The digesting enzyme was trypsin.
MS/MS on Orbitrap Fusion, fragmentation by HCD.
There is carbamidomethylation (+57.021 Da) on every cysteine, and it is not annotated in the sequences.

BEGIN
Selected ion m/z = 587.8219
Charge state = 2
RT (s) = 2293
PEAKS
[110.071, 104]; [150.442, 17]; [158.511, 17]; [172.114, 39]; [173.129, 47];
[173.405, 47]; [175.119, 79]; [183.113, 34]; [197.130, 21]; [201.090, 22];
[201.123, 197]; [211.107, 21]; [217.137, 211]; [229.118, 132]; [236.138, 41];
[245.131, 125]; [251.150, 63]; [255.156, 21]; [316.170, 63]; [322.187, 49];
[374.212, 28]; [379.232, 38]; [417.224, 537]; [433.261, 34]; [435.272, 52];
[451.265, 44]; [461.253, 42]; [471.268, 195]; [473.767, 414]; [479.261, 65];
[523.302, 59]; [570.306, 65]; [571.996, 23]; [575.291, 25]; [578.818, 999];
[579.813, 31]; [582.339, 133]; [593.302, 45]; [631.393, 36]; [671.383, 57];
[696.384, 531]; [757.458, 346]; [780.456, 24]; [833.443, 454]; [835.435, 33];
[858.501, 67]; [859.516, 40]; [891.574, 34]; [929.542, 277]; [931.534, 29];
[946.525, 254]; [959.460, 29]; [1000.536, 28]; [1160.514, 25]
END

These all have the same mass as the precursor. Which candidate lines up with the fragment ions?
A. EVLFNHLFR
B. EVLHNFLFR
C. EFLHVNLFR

B, that is, EVLHNFLFR. Compare the matched b and y ions: 10 for A, 14 for B and 5 for C.

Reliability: secure, 99%
Labelled peaks: imm. H 110.071, y1+ 175.119, a2+ 201.123, b2-H2O+ 211.107, b2+ 229.118, internal-LH 251.150, y2+ 322.187, y6++ 417.224, y3+ 435.272, a4+ 451.265, b4-H2O+ 461.253, y7++ 473.767, b4+ 479.261, y8++ 523.302, b5-H2O+ 575.291, precursor-H2O++ 578.818, y4+ 582.339, b5+ 593.302, y5+ 696.384, y6+ 833.443, b7-H2O+ 835.435, y7+ 946.525, b8+ 1000.536